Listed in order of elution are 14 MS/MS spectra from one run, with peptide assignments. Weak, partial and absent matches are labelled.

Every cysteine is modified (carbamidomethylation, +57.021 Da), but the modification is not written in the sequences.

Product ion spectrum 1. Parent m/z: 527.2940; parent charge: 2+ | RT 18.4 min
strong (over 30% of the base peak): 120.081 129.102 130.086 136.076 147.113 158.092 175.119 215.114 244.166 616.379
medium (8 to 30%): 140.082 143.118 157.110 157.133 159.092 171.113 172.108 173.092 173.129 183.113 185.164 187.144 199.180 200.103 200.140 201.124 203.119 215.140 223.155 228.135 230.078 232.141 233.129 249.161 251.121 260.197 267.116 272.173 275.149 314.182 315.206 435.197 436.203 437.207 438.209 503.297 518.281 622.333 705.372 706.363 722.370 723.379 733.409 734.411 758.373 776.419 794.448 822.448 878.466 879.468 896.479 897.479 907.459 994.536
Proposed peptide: RYDLATVGR isolated at M+3
Assignment confidence: 0.98
Formula: C45H75N15O14 | Calculated monoisotopic mass: 1049.5618 Da | Share of listed intensity explained: 28% | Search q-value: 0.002 | Neutral mass: 1052.573 Da (M+3 peak) | Order not shown by the fragments: R1-D3, A5-V7
Labelled peaks: immonium Y 136.076, y1-H2O 157.110, y1-NH3 158.092, y1 175.119, y2-NH3 215.114, y2 232.141, y3-NH3 314.182, b3 435.197, y5 503.297, y6 616.379

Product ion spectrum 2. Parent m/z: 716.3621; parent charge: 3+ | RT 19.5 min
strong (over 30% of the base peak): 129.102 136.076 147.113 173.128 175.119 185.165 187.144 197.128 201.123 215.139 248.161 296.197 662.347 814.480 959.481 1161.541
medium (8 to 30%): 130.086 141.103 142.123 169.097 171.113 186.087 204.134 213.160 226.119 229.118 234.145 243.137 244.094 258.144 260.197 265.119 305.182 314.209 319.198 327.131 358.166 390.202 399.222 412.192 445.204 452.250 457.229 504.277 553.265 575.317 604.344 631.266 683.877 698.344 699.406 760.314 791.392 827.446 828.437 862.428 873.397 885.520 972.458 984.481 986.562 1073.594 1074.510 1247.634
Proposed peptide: ITVIEADNKSDPAESANAATK isolated at M+2
Assignment confidence: 0.99
Formula: C89H149N25O36 | Calculated monoisotopic mass: 2144.0597 Da | Share of listed intensity explained: 61% | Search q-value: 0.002 | Neutral mass: 2146.064 Da (M+2 peak) | Order not shown by the fragments: I1-T2, I4-K9, N17-A18
Labelled peaks: y1-H2O 129.102, y1-NH3 130.086, int(PA-CO) 141.103, y1 147.113, int(PA) 169.097, int(TV-CO) 173.128, int(VI-CO) 185.165, int(AN) 186.087, a2 187.144, b2-H2O 197.128, int(TV) 201.123, int(VI) 213.160, b2 215.139, y2 248.161, b3-H2O 296.197, b3 314.209, y3 319.198, int(DNKS) 445.204, y5 504.277, y6 575.317, y7 662.347, y8 791.392, y9 862.428, y10 959.481, y11 1074.510, y12 1161.541

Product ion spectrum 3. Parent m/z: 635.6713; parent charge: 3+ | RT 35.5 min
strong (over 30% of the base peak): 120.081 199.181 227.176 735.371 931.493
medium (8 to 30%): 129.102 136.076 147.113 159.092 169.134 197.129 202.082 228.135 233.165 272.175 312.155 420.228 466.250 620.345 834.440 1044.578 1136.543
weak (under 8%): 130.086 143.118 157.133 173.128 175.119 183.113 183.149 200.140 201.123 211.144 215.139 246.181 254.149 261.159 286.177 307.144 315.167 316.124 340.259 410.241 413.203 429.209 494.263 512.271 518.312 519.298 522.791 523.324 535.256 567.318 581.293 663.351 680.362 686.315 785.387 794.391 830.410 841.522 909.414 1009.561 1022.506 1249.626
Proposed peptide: LLNSNLINLDMKDICK isolated at M+1
Assignment confidence: 0.98
Formula: C81H142N22O26S2 | Calculated monoisotopic mass: 1902.9907 Da | Share of listed intensity explained: 41% | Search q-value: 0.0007 | Neutral mass: 1903.992 Da (M+1 peak) | Order not shown by the fragments: N3-L6
Labelled peaks: y1-H2O 129.102, y1-NH3 130.086, y1 147.113, a2 199.181, b2 227.176, y2 307.144, int(LNS) 315.167, int(NSN) 316.124, b4-H2O 410.241, y3 420.228, int(LNSN) 429.209, y4 535.256, y5 663.351, y6 794.391, y14-H2O++ 830.410, y7 909.414, y8 1022.506, y9 1136.543, y10 1249.626

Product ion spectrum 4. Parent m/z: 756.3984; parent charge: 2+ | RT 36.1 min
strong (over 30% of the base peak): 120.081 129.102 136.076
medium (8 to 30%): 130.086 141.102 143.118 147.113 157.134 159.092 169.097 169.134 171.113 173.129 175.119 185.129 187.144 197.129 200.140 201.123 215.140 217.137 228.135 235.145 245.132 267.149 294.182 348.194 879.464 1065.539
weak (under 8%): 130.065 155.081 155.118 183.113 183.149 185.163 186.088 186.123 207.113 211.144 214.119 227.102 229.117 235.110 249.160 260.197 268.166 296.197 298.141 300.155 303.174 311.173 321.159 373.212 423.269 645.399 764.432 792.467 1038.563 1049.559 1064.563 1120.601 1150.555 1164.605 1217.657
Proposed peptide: LAYVWN(deam)NNIYIK
Assignment confidence: 0.90
Formula: C73H106N16O19 | Calculated monoisotopic mass: 1510.7820 Da | Share of listed intensity explained: 39% | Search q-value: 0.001 | Neutral mass: 1510.782 Da | Order not shown by the fragments: L1-A2, N7-Y10
Labelled peaks: y1-H2O 129.102, y1-NH3 130.086, immonium Y 136.076, y1 147.113, a2 157.134, immonium W 159.092, b2 185.129, y2 260.197, b3 348.194, y6 764.432, y7 879.464, y8 1065.539, y9 1164.605

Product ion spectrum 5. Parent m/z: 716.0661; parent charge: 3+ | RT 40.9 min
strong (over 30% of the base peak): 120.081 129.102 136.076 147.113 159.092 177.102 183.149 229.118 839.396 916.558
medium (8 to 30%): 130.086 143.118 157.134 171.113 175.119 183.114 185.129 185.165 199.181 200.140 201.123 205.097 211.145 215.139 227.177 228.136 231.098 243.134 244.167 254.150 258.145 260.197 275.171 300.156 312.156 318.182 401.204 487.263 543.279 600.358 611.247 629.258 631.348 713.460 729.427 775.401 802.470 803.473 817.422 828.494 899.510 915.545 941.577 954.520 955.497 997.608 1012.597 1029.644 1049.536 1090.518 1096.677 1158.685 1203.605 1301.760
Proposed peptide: M(ox)PEGPTPLPIVGNILEVKPK isolated at M+1
Assignment confidence: 0.40
Neutral mass: 2145.176 Da (M+1 peak)
Labelled peaks: y1-H2O 129.102, y1-NH3 130.086, y1 147.113, y2 244.167, b6-H2O 611.247, b6 629.258, y6 713.460, b8-CH4SO 775.401, b8 839.396, y9 997.608, b10 1049.536, y10 1096.677

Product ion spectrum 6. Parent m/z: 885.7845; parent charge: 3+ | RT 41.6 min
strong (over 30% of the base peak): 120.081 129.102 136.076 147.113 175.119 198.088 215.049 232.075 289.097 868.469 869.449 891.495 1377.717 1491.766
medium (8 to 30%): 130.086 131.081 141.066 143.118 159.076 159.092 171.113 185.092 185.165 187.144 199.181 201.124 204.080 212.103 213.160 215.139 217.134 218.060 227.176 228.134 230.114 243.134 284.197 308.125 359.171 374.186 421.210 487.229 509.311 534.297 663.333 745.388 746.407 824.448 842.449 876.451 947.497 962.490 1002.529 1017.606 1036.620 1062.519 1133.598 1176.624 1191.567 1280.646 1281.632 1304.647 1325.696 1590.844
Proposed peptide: ACGISGYLLEVNPFNQPGVEAYKK isolated at M+1
Assignment confidence: 0.90
Formula: C120H184N30O36S | Calculated monoisotopic mass: 2653.3210 Da | Share of listed intensity explained: 45% | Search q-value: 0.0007 | Neutral mass: 2654.332 Da (M+1 peak) | Order not shown by the fragments: A1-C2, I4-V11, P13-F14, N15-Q16, P17-E20, A21-K23
Labelled peaks: immonium F 120.081, y1-H2O 129.102, y1-NH3 130.086, immonium Y 136.076, y1 147.113, a2 204.080, b2 232.075, b3 289.097, int(SGY) 308.125, int(NPF) 359.171, int(ISGY) 421.210, int(PFNQ) 487.229, y4 509.311, y8 891.495, y9-NH3 1002.529, y10 1133.598, y12 1377.717, y13 1491.766

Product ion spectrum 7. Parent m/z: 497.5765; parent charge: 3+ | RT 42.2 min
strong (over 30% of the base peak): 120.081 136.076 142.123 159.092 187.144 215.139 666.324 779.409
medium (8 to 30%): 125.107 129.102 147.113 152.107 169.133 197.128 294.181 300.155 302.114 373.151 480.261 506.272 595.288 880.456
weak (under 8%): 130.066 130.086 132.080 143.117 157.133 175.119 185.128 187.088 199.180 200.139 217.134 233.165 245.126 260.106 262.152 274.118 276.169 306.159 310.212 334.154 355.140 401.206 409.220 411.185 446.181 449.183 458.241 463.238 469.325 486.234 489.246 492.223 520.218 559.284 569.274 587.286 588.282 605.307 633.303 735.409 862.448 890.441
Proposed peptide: WMQVGAFYPFSR isolated at M+2
Assignment confidence: 0.55
Neutral mass: 1489.708 Da (M+2 peak)
Labelled peaks: immonium F 120.081, immonium Y 136.076, immonium W 159.092, y1 175.119, y2-NH3 245.126, y2 262.152, y3 409.220, b3 446.181, y4-NH3 489.246, y4 506.272

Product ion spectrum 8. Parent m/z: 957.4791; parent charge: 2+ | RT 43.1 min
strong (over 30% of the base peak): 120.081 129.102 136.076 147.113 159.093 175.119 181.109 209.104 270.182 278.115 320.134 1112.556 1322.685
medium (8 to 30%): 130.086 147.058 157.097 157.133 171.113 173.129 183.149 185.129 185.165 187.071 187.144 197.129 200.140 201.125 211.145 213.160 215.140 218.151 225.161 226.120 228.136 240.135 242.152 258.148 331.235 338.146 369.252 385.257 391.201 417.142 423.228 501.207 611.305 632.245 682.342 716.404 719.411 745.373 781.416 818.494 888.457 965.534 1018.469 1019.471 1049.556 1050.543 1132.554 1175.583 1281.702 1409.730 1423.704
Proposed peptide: HAEYMTTLAIVASTFEK isolated at M+2
Assignment confidence: 0.99
Formula: C86H134N20O27S | Calculated monoisotopic mass: 1910.9448 Da | Share of listed intensity explained: 45% | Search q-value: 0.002 | Neutral mass: 1912.944 Da (M+2 peak) | Order not shown by the fragments: H1-A2, T6-L8, S13-T14, F15-E16
Labelled peaks: immonium F 120.081, y1-H2O 129.102, y1-NH3 130.086, immonium Y 136.076, y1 147.113, a2 181.109, b2 209.104, y2-H2O 258.148, b3-H2O 320.134, b3 338.146, y3 423.228, b4 501.207, y5 611.305, b5 632.245, y6 682.342, b14++ 745.373, y7 781.416, y9 965.534, b9 1018.469, b9 isotope 1019.471

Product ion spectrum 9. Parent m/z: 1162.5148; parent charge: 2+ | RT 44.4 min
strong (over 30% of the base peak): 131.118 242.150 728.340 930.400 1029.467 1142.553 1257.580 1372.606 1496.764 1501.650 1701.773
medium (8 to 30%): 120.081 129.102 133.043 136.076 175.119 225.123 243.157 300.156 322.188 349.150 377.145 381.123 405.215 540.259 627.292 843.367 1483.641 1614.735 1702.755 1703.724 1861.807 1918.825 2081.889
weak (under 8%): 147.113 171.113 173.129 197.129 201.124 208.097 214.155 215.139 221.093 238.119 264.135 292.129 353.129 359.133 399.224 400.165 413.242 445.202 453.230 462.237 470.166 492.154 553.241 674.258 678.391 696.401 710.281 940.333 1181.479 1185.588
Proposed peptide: LQYGCSLEDDIVSDTSSMFR isolated at M+1
Assignment confidence: 0.99
Formula: C97H151N25O37S2 | Calculated monoisotopic mass: 2322.0144 Da | Share of listed intensity explained: 76% | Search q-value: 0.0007 | Protein match: Annexin (ANXA4, A0A8V0Z731) | Organism: Gallus gallus | Neutral mass: 2323.015 Da (M+1 peak) | Order not shown by the fragments: L1-Q2
Labelled peaks: immonium F 120.081, immonium C(cam) 133.043, immonium Y 136.076, int(SL-CO) 173.129, y1 175.119, int(SL) 201.124, a2 214.155, int(YG) 221.093, b2-NH3 225.123, b2 242.150, int(QY-CO) 264.135, int(QY) 292.129, y2 322.188, int(QYG) 349.150, int(YGC) 381.123, b3 405.215, y3 453.230, b4 462.237, y4 540.259, y5 627.292, y6 728.340, y7 843.367, y8 930.400, y9 1029.467, y10 1142.553, b10 1181.479, y11 1257.580, y12 1372.606, y13-H2O 1483.641, y13 1501.650, y14 1614.735, y15 1701.773, y16 1861.807, y17 1918.825, y18 2081.889

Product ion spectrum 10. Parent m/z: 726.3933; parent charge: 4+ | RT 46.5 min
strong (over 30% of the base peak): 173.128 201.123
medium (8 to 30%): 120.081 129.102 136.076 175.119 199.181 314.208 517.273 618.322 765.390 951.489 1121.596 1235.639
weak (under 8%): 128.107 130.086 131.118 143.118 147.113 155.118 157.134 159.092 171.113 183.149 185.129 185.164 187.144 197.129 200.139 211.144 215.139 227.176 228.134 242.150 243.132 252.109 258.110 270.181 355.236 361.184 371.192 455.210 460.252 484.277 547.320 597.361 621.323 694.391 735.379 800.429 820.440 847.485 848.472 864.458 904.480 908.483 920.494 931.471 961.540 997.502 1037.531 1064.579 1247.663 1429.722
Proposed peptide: unassigned
Neutral mass: 2901.544 Da

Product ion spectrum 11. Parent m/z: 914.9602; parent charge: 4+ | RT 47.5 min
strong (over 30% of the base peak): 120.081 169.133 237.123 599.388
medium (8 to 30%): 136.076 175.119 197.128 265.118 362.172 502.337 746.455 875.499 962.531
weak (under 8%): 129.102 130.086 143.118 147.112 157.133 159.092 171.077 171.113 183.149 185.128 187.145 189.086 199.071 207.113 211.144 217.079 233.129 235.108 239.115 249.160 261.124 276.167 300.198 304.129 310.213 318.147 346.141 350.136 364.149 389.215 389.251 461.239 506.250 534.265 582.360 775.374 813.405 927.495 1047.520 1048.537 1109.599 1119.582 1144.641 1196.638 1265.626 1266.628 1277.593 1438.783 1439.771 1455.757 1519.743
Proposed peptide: TYPVPYKQEEMEELMHTIGTTTFSELPLLTR isolated at M+2
Assignment confidence: 0.90
Formula: C164H256N38O52S2 | Calculated monoisotopic mass: 3653.7997 Da | Share of listed intensity explained: 69% | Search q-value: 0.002 | Protein match: glucuronosyltransferase (UGT1A1, A0A8V0Y3D3) | Organism: Gallus gallus | Neutral mass: 3655.812 Da (M+2 peak) | Order not shown by the fragments: T1-Y2, P5-L26
Labelled peaks: immonium F 120.081, immonium Y 136.076, int(IG-CO) 143.118, int(PV-CO) 169.133, int(IG) 171.113, y1 175.119, int(LP-CO) 183.149, int(PV) 197.128, int(FS-CO) 207.113, int(LP) 211.144, int(YP-CO) 233.129, int(FS) 235.108, a2 237.123, int(HT) 239.115, int(YP) 261.124, b2 265.118, y2 276.167, y5++ 300.198, int(FSE-H2O) 346.141, b3 362.172, int(FSE) 364.149, y3 389.251, b4 461.239, y4 502.337, y5-NH3 582.360, y5 599.388, y22-NH3++ 1266.628

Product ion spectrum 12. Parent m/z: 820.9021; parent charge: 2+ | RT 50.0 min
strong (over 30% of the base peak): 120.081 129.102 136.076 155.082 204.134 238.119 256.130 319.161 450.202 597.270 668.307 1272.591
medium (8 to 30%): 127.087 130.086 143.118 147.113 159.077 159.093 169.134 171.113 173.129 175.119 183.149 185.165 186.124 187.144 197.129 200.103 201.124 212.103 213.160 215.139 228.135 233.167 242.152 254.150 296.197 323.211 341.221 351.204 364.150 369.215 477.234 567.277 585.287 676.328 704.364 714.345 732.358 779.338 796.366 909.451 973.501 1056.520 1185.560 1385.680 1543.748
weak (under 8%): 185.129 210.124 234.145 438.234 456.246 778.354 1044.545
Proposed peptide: PGTLSEFLQAFMDGK
Assignment confidence: 0.99
Formula: C74H113N17O23S | Calculated monoisotopic mass: 1639.7916 Da | Share of listed intensity explained: 83% | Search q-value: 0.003 | Protein match: Sulfotransferase (SULT1E1, F1NMA2) | Organism: Gallus gallus | Neutral mass: 1639.790 Da | Cleavage: one end was not made by the enzyme | Order not shown by the fragments: none
Labelled peaks: immonium F 120.081, a2 127.087, y1-H2O 129.102, y1-NH3 130.086, y1 147.113, b2 155.082, int(GT) 159.077, int(LS-CO) 173.129, y2-H2O 186.124, int(TL-CO) 187.144, int(TL-H2O) 197.129, int(QA) 200.103, int(LS) 201.124, y2 204.134, int(TL) 215.139, a3 228.135, b3-H2O 238.119, int(LQ) 242.152, b3 256.130, y3 319.161, a4 341.221, b4-H2O 351.204, int(SEF) 364.150, b4 369.215, b5-H2O 438.234, y4 450.202, b5 456.246, int(LSEF) 477.234, b6-H2O 567.277, b6 585.287, y5 597.270, y6 668.307, a7 704.364, b7-H2O 714.345, b7 732.358, y7-H2O 778.354, y7-NH3 779.338, y7 796.366, y8 909.451, b9 973.501, b10 1044.545, y9 1056.520, y10 1185.560, y11 1272.591, y12 1385.680, y14 1543.748

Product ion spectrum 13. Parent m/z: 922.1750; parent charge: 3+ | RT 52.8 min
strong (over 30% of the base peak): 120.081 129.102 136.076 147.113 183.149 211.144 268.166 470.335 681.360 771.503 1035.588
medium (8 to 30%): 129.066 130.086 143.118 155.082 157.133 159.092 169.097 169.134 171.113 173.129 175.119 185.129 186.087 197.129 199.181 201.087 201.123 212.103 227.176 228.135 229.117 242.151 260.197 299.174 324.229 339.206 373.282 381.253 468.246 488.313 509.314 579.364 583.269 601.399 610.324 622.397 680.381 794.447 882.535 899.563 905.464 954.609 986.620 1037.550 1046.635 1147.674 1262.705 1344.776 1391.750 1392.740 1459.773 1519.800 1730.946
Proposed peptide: LNAN(deam)PVAIQIPIGAEDTFQGLIDLIK
Assignment confidence: 0.90
Formula: C126H206N30O39 | Calculated monoisotopic mass: 2763.5058 Da | Share of listed intensity explained: 53% | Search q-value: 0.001 | Neutral mass: 2763.503 Da | Order not shown by the fragments: L1-N2, N4-V6, Q9-I10, P11-I12, G13-A14, G20-L21
Labelled peaks: immonium F 120.081, y1-H2O 129.102, y1-NH3 130.086, y1 147.113, b2 228.135, int(IGA) 242.151, y2 260.197, int(PVA) 268.166, b3 299.174, int(IPI) 324.229, int(QIP) 339.206, y3 373.282, int(PVAI) 381.253, int(PIGAE) 468.246, y4 488.313, int(PVAIQ) 509.314, y5 601.399, b6 610.324, int(PVAIQI) 622.397, b7 681.360, y7 771.503, b8 794.447, y8-NH3 882.535, y8 899.563, b9-NH3 905.464, b10 1035.588, y9 1046.635, y10 1147.674, y11 1262.705, y12 1391.750, y14 1519.800

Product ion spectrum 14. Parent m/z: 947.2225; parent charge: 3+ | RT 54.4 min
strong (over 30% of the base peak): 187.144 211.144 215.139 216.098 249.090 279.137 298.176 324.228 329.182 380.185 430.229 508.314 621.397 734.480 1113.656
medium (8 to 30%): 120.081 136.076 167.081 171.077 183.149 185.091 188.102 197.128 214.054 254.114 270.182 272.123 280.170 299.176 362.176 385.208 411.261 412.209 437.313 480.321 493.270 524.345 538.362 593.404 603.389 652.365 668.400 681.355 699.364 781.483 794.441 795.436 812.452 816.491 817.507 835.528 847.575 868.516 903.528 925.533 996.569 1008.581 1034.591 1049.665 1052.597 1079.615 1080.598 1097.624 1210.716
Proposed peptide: TLNTPTAILTALSTTLLPLSPLIITM(ox)L isolated at M+1
Assignment confidence: 0.99
Formula: C130H228N28O39S | Calculated monoisotopic mass: 2837.6439 Da | Share of listed intensity explained: 74% | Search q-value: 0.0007 | Neutral mass: 2838.646 Da (M+1 peak) | Order not shown by the fragments: T1-L2, P5-A7, T10-A11, S13-L17, P18-L19, P21-I23, M26-L27
Labelled peaks: int(SP-H2O) 167.081, int(LP-CO) 183.149, int(SP) 185.091, a2 187.144, int(NT-CO) 188.102, b2-H2O 197.128, int(LP) 211.144, b2 215.139, int(NT) 216.098, int(TM(ox)) 249.090, y2 279.137, int(PLS) 298.176, int(LLP) 324.228, b3 329.182, y3-H2O 362.176, y3 380.185, int(LPLS) 411.261, b4 430.229, int(LLPL) 437.313, y4 493.270, int(PLSPL) 508.314, int(PLIIT) 538.362, int(PLSPLI) 621.397, b7-H2O 681.355, b7 699.364, b8-H2O 794.441, b8 812.452, y7 816.491, y8 903.528, b9 925.533, b10-H2O 1008.581, y10-CH4SO 1049.665, b11-H2O 1079.615, b11-NH3 1080.598, b11 1097.624, y10 1113.656, b12 1210.716

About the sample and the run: Digestion was done with trypsin. For these measurements the instrument was Q Exactive HF and fragmentation was done by HCD.